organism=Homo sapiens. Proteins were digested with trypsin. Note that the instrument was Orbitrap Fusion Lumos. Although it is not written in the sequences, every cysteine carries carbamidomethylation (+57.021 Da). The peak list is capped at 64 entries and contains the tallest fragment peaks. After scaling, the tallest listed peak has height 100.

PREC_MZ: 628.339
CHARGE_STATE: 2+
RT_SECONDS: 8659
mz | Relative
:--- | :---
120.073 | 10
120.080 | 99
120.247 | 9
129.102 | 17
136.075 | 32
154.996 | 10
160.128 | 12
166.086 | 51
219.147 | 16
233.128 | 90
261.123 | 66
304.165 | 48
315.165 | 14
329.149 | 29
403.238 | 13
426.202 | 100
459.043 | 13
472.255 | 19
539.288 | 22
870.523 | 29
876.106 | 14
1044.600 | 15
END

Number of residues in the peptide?
Residues: 11.

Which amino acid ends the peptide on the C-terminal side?
Phenylalanine (F)

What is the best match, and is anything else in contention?
GVFVQSVLPYF (prob. 99%)

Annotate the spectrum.
y1+ +F 166.086
y2+ +Y 329.149
y3+ +P 426.202
y4+ +L 539.288
b3+ +GVF 304.165
a2+ 129.102
PY-CO internal 233.128
PY internal 261.123
VQS internal 315.165
immonium F 120.080
immonium Y 136.075

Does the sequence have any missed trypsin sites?
No site was missed.

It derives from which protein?
Very-long-chain 3-oxoacyl-CoA reductase (HSD17B12, Q53GQ0), residues 224 to 234.

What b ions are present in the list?
b3.